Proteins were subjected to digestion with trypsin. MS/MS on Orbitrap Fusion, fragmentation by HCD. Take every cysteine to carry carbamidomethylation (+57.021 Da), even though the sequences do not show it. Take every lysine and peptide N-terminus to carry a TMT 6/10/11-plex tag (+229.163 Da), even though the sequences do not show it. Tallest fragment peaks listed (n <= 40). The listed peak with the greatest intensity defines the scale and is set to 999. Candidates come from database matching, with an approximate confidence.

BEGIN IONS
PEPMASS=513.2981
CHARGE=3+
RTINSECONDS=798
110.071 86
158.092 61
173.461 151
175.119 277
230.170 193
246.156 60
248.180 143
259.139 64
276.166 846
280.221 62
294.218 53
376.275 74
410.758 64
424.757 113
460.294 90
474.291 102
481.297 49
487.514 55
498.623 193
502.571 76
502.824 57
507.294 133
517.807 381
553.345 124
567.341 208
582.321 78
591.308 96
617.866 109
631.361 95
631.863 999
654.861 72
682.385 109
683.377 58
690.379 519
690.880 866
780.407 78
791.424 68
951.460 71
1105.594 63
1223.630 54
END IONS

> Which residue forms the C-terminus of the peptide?
That is arginine (R).

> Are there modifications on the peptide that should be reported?
No, nothing to report.

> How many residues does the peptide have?
It has 9 residues.

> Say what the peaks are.
ion	m/z
y1 +R	175.119
y2 +T	276.166
y5 +SVE	591.308
y6 +V	690.379
y7 +T	791.424
y8 +C	951.460
b1(2+) +K	294.218
b3(2+) +CT	424.757
b4(2+) +V	474.291
b5(2+) +S	517.807
b6(2+) +V	567.341
b7(2+) +E	631.863
b8(2+) +T	682.385
y1-NH3	158.092
y2-NH3	259.139
parent-H2O(3+)	507.294
tag ion	230.170

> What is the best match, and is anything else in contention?
1. KCTVSVETR	confident

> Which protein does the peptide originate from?
Unconventional myosin-Id (MYO1D, O94832), residues 976 to 984.

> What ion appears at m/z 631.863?
m/z 631.863 is b7(2+): the first 7 residues (KCTVSVE), charge 2+.

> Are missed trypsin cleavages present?
Yes: after K1 (1 in all).